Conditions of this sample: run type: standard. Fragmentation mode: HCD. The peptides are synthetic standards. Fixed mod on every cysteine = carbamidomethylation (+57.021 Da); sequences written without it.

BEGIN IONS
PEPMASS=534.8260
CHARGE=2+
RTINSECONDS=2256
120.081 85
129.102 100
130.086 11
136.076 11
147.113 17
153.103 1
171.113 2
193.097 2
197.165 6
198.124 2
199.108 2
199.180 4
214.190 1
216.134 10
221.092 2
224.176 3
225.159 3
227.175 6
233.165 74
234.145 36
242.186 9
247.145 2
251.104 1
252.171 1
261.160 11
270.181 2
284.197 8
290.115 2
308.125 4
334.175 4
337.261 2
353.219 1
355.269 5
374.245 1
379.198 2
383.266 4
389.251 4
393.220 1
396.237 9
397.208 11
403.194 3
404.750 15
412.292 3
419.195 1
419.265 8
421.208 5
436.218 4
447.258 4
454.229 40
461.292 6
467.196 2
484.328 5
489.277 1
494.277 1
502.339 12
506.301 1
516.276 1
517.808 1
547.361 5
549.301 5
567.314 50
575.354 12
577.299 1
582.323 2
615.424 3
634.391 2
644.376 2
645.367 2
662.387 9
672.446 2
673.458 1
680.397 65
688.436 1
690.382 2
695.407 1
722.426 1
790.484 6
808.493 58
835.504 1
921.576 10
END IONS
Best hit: FLKLLGYSK 0.99
Modifications: none | Theoretical neutral mass: 1067.6379 Da | Precursor error: -0.4 ppm | Matched intensity: 90% | Order taken from the database: none
Peak labels:
- 147.113: y1
- 234.145: y2
- 397.208: y3
- 454.229: y4
- 567.314: y5
- 680.397: y6
- 808.493: y7
- 404.750: y7^2+
- 921.576: y8
- 461.292: y8^2+
- 261.160: b2
- 389.251: b3
- 502.339: b4
- 615.424: b5
- 672.446: b6
- 835.504: b7
- 129.102: y1-H2O
- 130.086: y1-NH3
- 216.134: y2-H2O
- 379.198: y3-H2O
- 436.218: y4-H2O
- 549.301: y5-H2O
- 662.387: y6-H2O
- 790.484: y7-H2O
- 396.237: y7-NH3^2+
- 484.328: b4-H2O
- 233.165: a2
- 171.113: int(LG)
- 193.097: int(GY-CO)
- 199.180: int(LL-CO)
- 214.190: int(LK-CO)
- 221.092: int(GY)
- 227.175: int(LL)
- 242.186: int(LK)
- 251.104: int(YS)
- 284.197: int(LLG)
- 290.115: int(GYS-H2O)
- 308.125: int(GYS)
- 334.175: int(LGY)
- 355.269: int(LKL)
- 412.292: int(KLLG)
- 421.208: int(LGYS)
- 447.258: int(LLGY)
- 120.081: Imm-F
- 136.076: Imm-Y